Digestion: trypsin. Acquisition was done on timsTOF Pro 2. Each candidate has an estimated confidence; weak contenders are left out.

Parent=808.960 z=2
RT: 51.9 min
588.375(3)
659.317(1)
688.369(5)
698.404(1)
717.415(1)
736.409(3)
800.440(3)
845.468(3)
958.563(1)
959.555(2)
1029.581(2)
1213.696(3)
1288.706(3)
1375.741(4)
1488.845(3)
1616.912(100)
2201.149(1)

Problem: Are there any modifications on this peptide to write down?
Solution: No, none.

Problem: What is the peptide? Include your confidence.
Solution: KISGTTALQEALKEK (confidence 99%)

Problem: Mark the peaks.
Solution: 588.38 (y5) | 717.42 (y6) | 845.47 (y7) | 958.56 (y8) | 1029.58 (y9) | 1288.71 (y12) | 1375.74 (y13) | 688.37 (y13 2+) | 1488.85 (y14) | 1213.70 (b12) | 736.41 (y14-NH3 2+) | 800.44 (precursor-NH3 2+) | 1616.91 (precursor)